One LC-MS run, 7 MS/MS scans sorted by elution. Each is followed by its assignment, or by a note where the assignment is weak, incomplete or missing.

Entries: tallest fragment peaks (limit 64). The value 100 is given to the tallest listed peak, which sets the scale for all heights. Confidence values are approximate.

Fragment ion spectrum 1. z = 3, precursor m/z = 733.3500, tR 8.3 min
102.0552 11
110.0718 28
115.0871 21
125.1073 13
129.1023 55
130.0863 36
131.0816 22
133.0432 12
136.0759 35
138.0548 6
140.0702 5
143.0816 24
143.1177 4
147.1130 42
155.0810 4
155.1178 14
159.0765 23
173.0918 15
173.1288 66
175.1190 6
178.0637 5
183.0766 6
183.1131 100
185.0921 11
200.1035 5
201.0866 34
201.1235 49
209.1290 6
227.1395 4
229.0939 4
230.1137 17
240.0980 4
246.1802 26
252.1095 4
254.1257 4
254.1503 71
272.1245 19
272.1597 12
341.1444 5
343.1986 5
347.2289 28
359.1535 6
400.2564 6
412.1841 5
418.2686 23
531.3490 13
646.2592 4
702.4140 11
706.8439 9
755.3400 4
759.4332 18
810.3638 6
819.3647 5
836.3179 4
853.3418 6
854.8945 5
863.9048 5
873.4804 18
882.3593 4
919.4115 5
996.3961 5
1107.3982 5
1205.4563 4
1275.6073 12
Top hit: LSAAEAQN[+0.9840]HC[+57.0215]NQNGGNLATVK
Posterior probability: 45%
Alternatives: LSAAEAQNHC[+57.0215]NQNGGNLATVK at M+1 - 25%; LSAAEAQ[+0.9840]NHC[+57.0215]NQNGGNLATVK - 25%
Protein: Complement component C1q receptor (CD93, Q9NPY3)
Matched peaks for the first candidate: [(102.0552, "Imm-E"), (110.0718, "Imm-H"), (115.0871, "int. AA-CO"), (129.1023, "y1-H2O"), (130.0863, "y1-NH3"), (131.0816, "int. SA-CO"), (133.0432, "Imm-C(cam)"), (143.0816, "int. AA"), (147.1130, "y1"), (155.0810, "int. AT-H2O"), (159.0765, "int. SA"), (173.0918, "int. AT"), (173.1288, "a2"), (183.0766, "int. AE-H2O"), (183.1131, "b2-H2O"), (200.1035, "int. AQ"), (201.0866, "int. AE"), (201.1235, "b2"), (229.0939, "int. NGG"), (230.1137, "int. SAA"), (246.1802, "y2"), (254.1503, "b3-H2O"), (272.1245, "int. AAE"), (272.1597, "b3"), (343.1986, "b4"), (347.2289, "y3"), (359.1535, "int. SAAE"), (400.2564, "y4-H2O"), (418.2686, "y4"), (531.3490, "y5"), (702.4140, "y7"), (706.8439, "y13 2+"), (755.3400, "y14-H2O 2+"), (759.4332, "y8"), (819.3647, "y15-H2O 2+"), (854.8945, "y16-H2O 2+"), (863.9048, "y16 2+"), (873.4804, "y9"), (882.3593, "b17-NH3 2+"), (919.4115, "y17-H2O 2+"), (1275.6073, "y12")]

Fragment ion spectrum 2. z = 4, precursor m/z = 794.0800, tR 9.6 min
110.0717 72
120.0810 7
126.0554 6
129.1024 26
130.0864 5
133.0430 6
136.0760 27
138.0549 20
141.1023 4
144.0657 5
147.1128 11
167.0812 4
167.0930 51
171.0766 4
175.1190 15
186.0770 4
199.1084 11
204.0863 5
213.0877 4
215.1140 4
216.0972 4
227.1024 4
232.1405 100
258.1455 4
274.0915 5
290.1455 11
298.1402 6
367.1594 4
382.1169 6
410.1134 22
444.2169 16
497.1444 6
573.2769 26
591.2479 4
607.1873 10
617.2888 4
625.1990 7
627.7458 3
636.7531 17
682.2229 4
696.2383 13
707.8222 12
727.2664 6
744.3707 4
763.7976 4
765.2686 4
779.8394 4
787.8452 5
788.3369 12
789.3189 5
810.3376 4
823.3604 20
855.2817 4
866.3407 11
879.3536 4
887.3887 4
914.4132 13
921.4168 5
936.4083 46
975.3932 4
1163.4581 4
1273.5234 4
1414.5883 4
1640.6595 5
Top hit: [+42.0106]-C[+57.0215]EHSQALHC[+57.0215]HPEAC[+57.0215]GPDATC[+57.0215]VNRPDGR
Posterior probability: 90%
Backbone bonds with an ion: 8 of 26
Protein: Basement membrane-specific heparan sulfate proteoglycan core protein (HSPG2, P98160)
Matched peaks: [(110.0717, "Imm-H"), (133.0430, "Imm-C(cam)"), (175.1190, "y1"), (199.1084, "int. PE-CO"), (213.0877, "int. PD"), (215.1140, "y2-NH3"), (216.0972, "int. SQ"), (227.1024, "int. PE"), (232.1405, "y2"), (298.1402, "int. PEA"), (444.2169, "y4"), (573.2769, "y10 2+"), (707.8222, "y13 2+"), (787.8452, "y14 2+"), (823.3604, "y15 2+"), (936.4083, "y17 2+")]

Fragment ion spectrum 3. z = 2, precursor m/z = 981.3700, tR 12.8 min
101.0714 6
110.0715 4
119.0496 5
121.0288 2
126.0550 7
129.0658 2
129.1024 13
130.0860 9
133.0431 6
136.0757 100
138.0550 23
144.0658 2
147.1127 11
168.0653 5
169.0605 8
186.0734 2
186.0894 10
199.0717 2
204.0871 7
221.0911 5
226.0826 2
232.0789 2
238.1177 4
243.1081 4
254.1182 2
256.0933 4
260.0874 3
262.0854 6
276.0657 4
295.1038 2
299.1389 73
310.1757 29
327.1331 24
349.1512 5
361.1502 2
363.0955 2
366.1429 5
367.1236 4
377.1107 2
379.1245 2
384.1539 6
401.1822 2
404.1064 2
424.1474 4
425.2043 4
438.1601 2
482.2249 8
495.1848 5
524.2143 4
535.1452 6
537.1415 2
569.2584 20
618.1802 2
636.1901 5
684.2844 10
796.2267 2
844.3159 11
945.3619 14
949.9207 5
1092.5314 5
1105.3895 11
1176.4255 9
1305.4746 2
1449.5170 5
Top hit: YYGQGSEAC[+57.0215]TC[+57.0215]DSGDYK at M+1
Posterior probability: 90%
Backbone bonds with an ion: 14 of 16
Protein: Extracellular sulfatase Sulf-2 (SULF2, Q8IWU5)
Matched peaks: [(101.0714, "Imm-Q"), (129.1024, "y1-H2O"), (130.0860, "y1-NH3"), (133.0431, "Imm-C(cam)"), (136.0757, "Imm-Y"), (147.1127, "y1"), (221.0911, "int. YG"), (243.1081, "int. GQG"), (260.0874, "int. DSG"), (262.0854, "int. C[+57.0215]T"), (276.0657, "int. C[+57.0215]D"), (299.1389, "a2"), (310.1757, "y2"), (327.1331, "b2"), (349.1512, "int. YGQ"), (363.0955, "int. C[+57.0215]DS"), (366.1429, "b3-H2O"), (377.1107, "int. TC[+57.0215]D"), (384.1539, "b3"), (425.2043, "y3"), (482.2249, "y4"), (495.1848, "b4-NH3"), (537.1415, "int. C[+57.0215]TC[+57.0215]D"), (569.2584, "y5"), (684.2844, "y6"), (844.3159, "y7"), (945.3619, "y8"), (1105.3895, "y9"), (1176.4255, "y10"), (1305.4746, "y11"), (1449.5170, "y13")]

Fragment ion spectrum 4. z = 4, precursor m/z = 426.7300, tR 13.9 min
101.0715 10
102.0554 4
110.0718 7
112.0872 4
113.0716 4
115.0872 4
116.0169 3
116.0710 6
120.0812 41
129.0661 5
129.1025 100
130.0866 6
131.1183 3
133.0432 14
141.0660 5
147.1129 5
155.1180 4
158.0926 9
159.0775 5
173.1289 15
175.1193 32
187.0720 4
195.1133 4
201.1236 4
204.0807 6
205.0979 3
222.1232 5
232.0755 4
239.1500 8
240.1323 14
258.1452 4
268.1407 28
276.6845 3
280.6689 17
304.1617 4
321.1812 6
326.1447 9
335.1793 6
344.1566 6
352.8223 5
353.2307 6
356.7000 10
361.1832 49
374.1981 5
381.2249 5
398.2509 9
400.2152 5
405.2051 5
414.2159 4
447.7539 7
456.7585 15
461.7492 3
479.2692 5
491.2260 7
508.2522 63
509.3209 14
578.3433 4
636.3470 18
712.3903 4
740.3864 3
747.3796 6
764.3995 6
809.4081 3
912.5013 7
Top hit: [-17.0265]-QRLKC[+57.0215]ASLQKFGER
Posterior probability: 99%
Backbone bonds with an ion: 12 of 13
Protein: Albumin (ALB, P02768)
Matched peaks: [(101.0715, "Imm-Q"), (102.0554, "Imm-E"), (112.0872, "Imm-R-NH3"), (120.0812, "Imm-F"), (133.0432, "Imm-C(cam)"), (141.0660, "int. AS-H2O"), (158.0926, "y1-NH3"), (159.0775, "int. AS"), (173.1289, "int. SL-CO"), (175.1193, "y1"), (187.0720, "int. GE"), (201.1236, "int. SL"), (204.0807, "int. C[+57.0215]A-CO"), (205.0979, "int. FG"), (232.0755, "int. C[+57.0215]A"), (268.1407, "b2"), (304.1617, "y2"), (335.1793, "b5 2+"), (344.1566, "y3-NH3"), (353.2307, "a3"), (361.1832, "y3"), (381.2249, "b3"), (405.2051, "b7-H2O 2+"), (414.2159, "b7 2+"), (461.7492, "b8-H2O 2+"), (491.2260, "y4-NH3"), (508.2522, "y4"), (509.3209, "b4"), (636.3470, "y5"), (712.3903, "a6"), (740.3864, "b6"), (747.3796, "y6-NH3"), (764.3995, "y6"), (809.4081, "b7-H2O")]

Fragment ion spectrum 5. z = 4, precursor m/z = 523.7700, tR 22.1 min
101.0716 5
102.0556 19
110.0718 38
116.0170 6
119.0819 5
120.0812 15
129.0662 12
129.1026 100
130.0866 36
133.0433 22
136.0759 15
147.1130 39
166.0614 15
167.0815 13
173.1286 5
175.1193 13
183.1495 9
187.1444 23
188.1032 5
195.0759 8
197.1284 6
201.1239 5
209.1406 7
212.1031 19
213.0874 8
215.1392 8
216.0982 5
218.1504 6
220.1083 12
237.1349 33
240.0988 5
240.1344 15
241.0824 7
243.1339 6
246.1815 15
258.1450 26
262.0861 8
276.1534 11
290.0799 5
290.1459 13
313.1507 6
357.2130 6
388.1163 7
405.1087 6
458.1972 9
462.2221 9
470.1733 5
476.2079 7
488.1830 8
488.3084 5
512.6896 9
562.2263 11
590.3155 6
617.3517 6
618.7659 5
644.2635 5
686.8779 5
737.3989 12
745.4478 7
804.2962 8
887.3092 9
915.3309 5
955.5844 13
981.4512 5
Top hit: QEM[+15.9949]TLTC[+57.0215]EKPIKELEVK
Posterior probability: 99%
Backbone bonds with an ion: 8 of 16
Protein: Multimerin-1 (MMRN1, Q13201)
Matched peaks: [(101.0716, "a1"), (102.0556, "Imm-E"), (129.1026, "y1-H2O"), (130.0866, "y1-NH3"), (133.0433, "Imm-C(cam)"), (147.1130, "y1"), (240.0988, "b2-H2O"), (241.0824, "b2-NH3"), (246.1815, "y2"), (357.2130, "y3-H2O"), (388.1163, "b3-NH3"), (488.1830, "b4-H2O"), (488.3084, "y4"), (617.3517, "y5"), (686.8779, "y11 2+"), (737.3989, "y12 2+"), (745.4478, "y6"), (955.5844, "y8")]

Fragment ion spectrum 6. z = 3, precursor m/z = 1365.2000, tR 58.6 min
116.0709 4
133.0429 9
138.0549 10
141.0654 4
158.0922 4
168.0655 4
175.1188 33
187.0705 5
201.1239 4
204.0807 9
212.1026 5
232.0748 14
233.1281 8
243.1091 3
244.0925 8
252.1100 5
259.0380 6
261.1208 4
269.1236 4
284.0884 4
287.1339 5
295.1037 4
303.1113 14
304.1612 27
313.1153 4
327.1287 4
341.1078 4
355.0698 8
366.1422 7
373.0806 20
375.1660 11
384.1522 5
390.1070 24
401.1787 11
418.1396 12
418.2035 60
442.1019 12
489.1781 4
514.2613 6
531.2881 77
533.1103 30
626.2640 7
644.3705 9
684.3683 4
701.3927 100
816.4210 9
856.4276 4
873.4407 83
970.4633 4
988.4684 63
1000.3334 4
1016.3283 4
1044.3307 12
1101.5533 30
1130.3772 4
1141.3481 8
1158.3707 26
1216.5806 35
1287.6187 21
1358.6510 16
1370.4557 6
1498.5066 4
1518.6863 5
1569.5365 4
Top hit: C[+57.0215]DNC[+57.0215]PYNHNPDQADTDNN[+0.9840]GEGDAC[+57.0215]AADIDGDGILNER
Posterior probability: 40%
Alternatives: C[+57.0215]DNC[+57.0215]PYNHNPDQADTDNNGEGDAC[+57.0215]AADIDGDGILNER at M+1 - 25%; C[+57.0215]DNC[+57.0215]PYNHNPDQADTDN[+0.9840]NGEGDAC[+57.0215]AADIDGDGILNER - 10%; C[+57.0215]DNC[+57.0215]PYNHN[+0.9840]PDQADTDNNGEGDAC[+57.0215]AADIDGDGILNER - 5%
Matched peaks for the first candidate: [(133.0429, "a1"), (158.0922, "y1-NH3"), (175.1188, "y1"), (187.0705, "int. AD"), (204.0807, "int. AC[+57.0215]-CO"), (212.1026, "int. NP"), (232.0748, "int. AC[+57.0215]"), (233.1281, "int. PY-CO"), (244.0925, "int. DQ"), (252.1100, "int. NH"), (261.1208, "int. PY"), (287.1339, "y2-NH3"), (303.1113, "int. AC[+57.0215]A"), (304.1612, "y2"), (327.1287, "int. NPD"), (373.0806, "b3-NH3"), (375.1660, "int. PYN"), (390.1070, "b3"), (401.1787, "y3-NH3"), (418.1396, "int. DAC[+57.0215]A"), (418.2035, "y3"), (514.2613, "y4-NH3"), (531.2881, "y4"), (533.1103, "b4-NH3"), (626.2640, "int. PYNHN"), (644.3705, "y5"), (684.3683, "y6-NH3"), (701.3927, "y6"), (816.4210, "y7"), (873.4407, "y8"), (970.4633, "y9-H2O"), (988.4684, "y9"), (1044.3307, "b8-NH3"), (1101.5533, "y10"), (1158.3707, "b9-NH3"), (1216.5806, "y11"), (1287.6187, "y12"), (1358.6510, "y13"), (1370.4557, "b11-NH3"), (1498.5066, "b12-NH3"), (1518.6863, "y14"), (1569.5365, "b13-NH3")]

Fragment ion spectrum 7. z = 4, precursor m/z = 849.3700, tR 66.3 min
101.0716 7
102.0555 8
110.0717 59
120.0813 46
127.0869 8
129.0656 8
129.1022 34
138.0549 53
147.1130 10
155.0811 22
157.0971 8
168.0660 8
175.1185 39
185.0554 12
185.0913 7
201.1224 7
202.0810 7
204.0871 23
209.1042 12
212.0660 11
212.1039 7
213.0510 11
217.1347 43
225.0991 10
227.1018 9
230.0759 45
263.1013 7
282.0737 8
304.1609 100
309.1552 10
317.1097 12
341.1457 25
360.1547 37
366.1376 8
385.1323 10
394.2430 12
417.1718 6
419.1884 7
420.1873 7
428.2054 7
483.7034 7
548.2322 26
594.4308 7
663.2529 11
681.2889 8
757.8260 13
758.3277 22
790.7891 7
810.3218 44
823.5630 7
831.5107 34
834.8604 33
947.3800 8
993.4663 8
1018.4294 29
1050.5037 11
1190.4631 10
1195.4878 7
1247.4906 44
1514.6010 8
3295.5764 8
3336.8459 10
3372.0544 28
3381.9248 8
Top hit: DNSPFDGPGGN[+0.9840]LAHAFQPGPGIGGDAHFDEDER
Posterior probability: 50%
Alternatives: DNSPFDGPGGNLAHAFQ[+0.9840]PGPGIGGDAHFDEDER - 25%; DNSPFDGPGGNLAHAFQPGPGIGGDAHFDEDER at M+1 - 15%
Protein: Interstitial collagenase (MMP1, P03956)
Matched peaks for the first candidate: [(101.0716, "Imm-Q"), (102.0555, "Imm-E"), (110.0717, "Imm-H"), (120.0813, "Imm-F"), (127.0869, "int. GP-CO"), (155.0811, "int. GP"), (157.0971, "int. SP-CO"), (175.1185, "y1"), (185.0913, "int. SP"), (202.0810, "a2"), (209.1042, "int. AH"), (212.0660, "b2-H2O"), (212.1039, "int. GPG"), (213.0510, "b2-NH3"), (230.0759, "b2"), (263.1013, "int. FD"), (304.1609, "y2"), (309.1552, "int. PGPG"), (317.1097, "b3"), (360.1547, "int. PFD"), (419.1884, "y3"), (548.2322, "y4"), (663.2529, "y5"), (757.8260, "y14 2+"), (758.3277, "y14 2+ M+1"), (810.3218, "y6"), (834.8604, "y16 2+"), (947.3800, "y7"), (1018.4294, "y8"), (1190.4631, "y10"), (1247.4906, "y11")]

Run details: Sample: Homo sapiens. Experimental condition: strain: HUVEC (primary human umbilical vein endothelial cells); treatment: untreated; method: shotgun LC-MS/MS, Q Exactive. The peptides come from proteins digested with trypsin. Fragmentation type: HCD.